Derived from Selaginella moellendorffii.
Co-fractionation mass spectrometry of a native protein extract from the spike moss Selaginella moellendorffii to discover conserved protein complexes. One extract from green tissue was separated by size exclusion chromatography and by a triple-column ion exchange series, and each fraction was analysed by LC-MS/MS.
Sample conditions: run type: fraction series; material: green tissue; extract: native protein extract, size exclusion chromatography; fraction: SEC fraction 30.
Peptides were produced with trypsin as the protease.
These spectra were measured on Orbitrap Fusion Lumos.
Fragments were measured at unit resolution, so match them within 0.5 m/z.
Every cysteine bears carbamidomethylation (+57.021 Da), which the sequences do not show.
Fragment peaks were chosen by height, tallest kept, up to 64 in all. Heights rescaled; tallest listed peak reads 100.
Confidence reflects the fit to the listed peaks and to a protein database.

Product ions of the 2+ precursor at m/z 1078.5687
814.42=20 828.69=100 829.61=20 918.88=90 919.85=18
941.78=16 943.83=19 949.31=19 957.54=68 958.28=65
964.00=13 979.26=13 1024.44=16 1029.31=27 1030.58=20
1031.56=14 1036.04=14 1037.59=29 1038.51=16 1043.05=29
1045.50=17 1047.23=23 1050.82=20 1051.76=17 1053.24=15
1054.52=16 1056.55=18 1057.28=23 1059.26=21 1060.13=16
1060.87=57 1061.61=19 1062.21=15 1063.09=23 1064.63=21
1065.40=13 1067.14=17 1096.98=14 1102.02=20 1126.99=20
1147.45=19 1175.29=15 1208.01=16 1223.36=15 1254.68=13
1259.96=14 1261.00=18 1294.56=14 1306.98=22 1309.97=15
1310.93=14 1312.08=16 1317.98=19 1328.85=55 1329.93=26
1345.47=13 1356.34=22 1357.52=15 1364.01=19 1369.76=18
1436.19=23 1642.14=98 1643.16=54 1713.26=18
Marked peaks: 828.69: y7, 829.61: y7 isotope, 943.83: y8, 1029.31: y20^2+, 1030.58: y9, 1031.56: y9 isotope, 1317.98: y12, 1328.85: b14, 1329.93: b14 isotope, 1642.14: y15, 1643.16: y15 isotope, 1713.26: y16
Peptide: VATTAAPNLDTASDPPLNLFK
ID confidence: toss-up, 55%
Lower-ranked matches: nothing close
Precursor neutral mass: 2155.123 Da